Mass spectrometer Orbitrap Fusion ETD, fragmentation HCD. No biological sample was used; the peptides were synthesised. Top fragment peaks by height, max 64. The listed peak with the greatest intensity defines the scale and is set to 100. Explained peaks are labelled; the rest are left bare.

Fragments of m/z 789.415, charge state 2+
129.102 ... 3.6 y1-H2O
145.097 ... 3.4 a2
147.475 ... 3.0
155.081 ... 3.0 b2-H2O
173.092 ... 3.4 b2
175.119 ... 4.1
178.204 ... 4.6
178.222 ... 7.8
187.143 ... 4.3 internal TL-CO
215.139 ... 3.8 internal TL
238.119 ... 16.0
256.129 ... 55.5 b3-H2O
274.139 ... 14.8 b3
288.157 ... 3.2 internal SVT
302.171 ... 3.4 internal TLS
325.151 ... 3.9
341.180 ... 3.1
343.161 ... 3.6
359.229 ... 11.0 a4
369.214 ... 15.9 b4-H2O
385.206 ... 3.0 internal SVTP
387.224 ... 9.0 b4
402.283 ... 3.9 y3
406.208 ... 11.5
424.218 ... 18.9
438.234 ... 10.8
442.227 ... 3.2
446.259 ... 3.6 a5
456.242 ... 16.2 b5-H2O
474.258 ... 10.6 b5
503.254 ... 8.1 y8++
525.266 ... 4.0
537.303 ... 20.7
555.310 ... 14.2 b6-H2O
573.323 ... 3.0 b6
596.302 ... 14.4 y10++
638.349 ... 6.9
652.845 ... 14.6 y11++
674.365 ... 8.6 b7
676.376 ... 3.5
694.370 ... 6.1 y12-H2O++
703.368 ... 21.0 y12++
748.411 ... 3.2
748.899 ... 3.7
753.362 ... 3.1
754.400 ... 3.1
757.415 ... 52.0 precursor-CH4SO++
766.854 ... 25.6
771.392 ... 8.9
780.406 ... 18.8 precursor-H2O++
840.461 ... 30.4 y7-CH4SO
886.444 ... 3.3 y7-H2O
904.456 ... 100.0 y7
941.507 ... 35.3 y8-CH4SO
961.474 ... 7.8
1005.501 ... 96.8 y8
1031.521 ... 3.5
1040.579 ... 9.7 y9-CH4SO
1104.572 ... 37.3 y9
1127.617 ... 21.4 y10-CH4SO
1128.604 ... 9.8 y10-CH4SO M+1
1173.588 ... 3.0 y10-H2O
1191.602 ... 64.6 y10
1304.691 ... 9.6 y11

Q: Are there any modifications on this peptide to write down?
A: Yes, the peptide is modified: oxidation on M10.

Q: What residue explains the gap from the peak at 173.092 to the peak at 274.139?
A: Between the peaks lies a gap of 101.047, matching threonine (T), for which the residue mass is 101.048.

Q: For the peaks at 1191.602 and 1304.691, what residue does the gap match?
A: Gap 113.089: leucine or isoleucine (L/I), residue mass 113.084.

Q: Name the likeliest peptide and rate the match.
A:
1. ATTLSVTPEM[+15.9949]ERVK [99%]

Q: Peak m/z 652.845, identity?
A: The signal at m/z 652.845 corresponds to y11++, namely the last 11 residues (LSVTPEMERVK), charge 2+.

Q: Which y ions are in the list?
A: y3, y7, y8, y9, y10, y11 and y12.

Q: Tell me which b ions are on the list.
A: b2, b3, b4, b5, b6 and b7.